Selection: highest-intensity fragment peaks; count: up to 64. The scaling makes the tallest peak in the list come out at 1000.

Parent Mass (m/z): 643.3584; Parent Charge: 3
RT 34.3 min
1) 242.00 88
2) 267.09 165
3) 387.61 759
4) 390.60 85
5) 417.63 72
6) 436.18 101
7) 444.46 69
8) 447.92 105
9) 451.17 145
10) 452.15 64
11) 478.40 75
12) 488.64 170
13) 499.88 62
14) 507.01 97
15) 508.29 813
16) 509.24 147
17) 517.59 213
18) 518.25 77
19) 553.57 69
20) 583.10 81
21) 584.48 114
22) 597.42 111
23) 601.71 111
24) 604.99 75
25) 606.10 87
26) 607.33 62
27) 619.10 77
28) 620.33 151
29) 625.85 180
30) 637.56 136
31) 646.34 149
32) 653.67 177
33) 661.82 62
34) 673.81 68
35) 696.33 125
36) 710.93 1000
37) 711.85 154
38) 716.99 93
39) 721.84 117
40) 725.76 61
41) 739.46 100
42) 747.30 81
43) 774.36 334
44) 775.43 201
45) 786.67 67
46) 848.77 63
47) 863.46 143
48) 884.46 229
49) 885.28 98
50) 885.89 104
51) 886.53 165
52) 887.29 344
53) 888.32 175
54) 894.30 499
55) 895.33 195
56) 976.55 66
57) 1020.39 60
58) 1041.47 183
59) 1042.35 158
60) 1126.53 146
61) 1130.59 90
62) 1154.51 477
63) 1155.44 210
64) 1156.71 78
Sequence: (+304.21)-MFPVDFIHEGK(+304.21) (almost certain)
Modified residues: an iTRAQ 8-plex tag on the N-terminus and an iTRAQ 8-plex tag on K11
Formula: C76[13C]14H138N20[15N]2O22S
Precursor error: +2.4 ppm
Explained intensity: 60%
Backbone bonds with an ion: 8 of 10
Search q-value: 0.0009
Organism: Saccharomyces cerevisiae
Cleavage: one end was not made by the enzyme
Peak identities:
1) 242.00 88 (unknown)
2) 267.09 165 (unknown)
3) 387.61 759 (y4++)
4) 390.60 85 (unknown)
5) 417.63 72 (unknown)
6) 436.18 101 (b1)
7) 444.46 69 (y5++)
8) 447.92 105 (b5++)
9) 451.17 145 (y1)
10) 452.15 64 (unknown)
11) 478.40 75 (unknown)
12) 488.64 170 (unknown)
13) 499.88 62 (unknown)
14) 507.01 97 (unknown)
15) 508.29 813 (y2)
16) 509.24 147 (y2 iso1)
17) 517.59 213 (y6++)
18) 518.25 77 (unknown)
19) 553.57 69 (unknown)
20) 583.10 81 (b2)
21) 584.48 114 (unknown)
22) 597.42 111 (unknown)
23) 601.71 111 (unknown)
24) 604.99 75 (unknown)
25) 606.10 87 (unknown)
26) 607.33 62 (unknown)
27) 619.10 77 (unknown)
28) 620.33 151 (unknown)
29) 625.85 180 (unknown)
30) 637.56 136 (unknown)
31) 646.34 149 (b8++)
32) 653.67 177 (unknown)
33) 661.82 62 (unknown)
34) 673.81 68 (y9++)
35) 696.33 125 (unknown)
36) 710.93 1000 (b9++)
37) 711.85 154 (unknown)
38) 716.99 93 (unknown)
39) 721.84 117 (unknown)
40) 725.76 61 (unknown)
41) 739.46 100 (b10++)
42) 747.30 81 (y10++)
43) 774.36 334 (y4)
44) 775.43 201 (y4 iso1)
45) 786.67 67 (unknown)
46) 848.77 63 (unknown)
47) 863.46 143 (unknown)
48) 884.46 229 (unknown)
49) 885.28 98 (unknown)
50) 885.89 104 (unknown)
51) 886.53 165 (unknown)
52) 887.29 344 (y5)
53) 888.32 175 (y5 iso1)
54) 894.30 499 (b5)
55) 895.33 195 (b5 iso1)
56) 976.55 66 (unknown)
57) 1020.39 60 (unknown)
58) 1041.47 183 (b6)
59) 1042.35 158 (unknown)
60) 1126.53 146 (unknown)
61) 1130.59 90 (unknown)
62) 1154.51 477 (b7)
63) 1155.44 210 (b7 iso1)
64) 1156.71 78 (unknown)

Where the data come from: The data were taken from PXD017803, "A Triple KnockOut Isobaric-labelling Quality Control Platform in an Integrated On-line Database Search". Taxon: Saccharomyces cerevisiae. Proteolysis: trypsin. Frag. method: CID. Expect fragment mass errors of up to 0.5 m/z.